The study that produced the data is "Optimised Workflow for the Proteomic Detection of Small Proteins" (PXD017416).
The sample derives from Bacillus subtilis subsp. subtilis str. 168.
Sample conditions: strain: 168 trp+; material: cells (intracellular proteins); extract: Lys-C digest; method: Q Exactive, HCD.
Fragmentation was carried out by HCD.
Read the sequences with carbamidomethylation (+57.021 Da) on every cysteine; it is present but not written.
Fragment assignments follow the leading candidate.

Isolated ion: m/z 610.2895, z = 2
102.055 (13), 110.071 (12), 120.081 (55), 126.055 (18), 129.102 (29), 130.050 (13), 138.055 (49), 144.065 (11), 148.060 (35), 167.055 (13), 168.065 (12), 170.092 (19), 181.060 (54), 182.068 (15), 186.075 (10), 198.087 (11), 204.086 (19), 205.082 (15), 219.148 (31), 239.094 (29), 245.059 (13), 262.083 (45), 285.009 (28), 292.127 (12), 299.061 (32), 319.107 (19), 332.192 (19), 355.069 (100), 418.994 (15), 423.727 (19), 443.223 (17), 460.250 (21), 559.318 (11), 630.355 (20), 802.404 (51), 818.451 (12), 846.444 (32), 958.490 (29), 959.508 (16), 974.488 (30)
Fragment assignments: y1-H2O (129.102); b2-CH4SO (198.087); b2-NH3 (245.059); b2 (262.083); b3 (319.107); y3 (332.192); y4-NH3 (443.223); y4 (460.250); y5 (559.318); y6 (630.355); y8 (802.404); y10 (958.490)
Match: NM[Oxidation]GVGDAVQNAK
Estimated probability: 0.99
Alternatives: -
Calculated monoisotopic mass: 1218.5663 Da | Mass error: -1.5 ppm | Cleavages seen: 7 of 11 | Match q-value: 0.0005 | Precursor neutral mass: 1218.564 Da | Specificity: one end was not made by the enzyme | Order taken from the database: N1-M2, G5-D6, N10-K12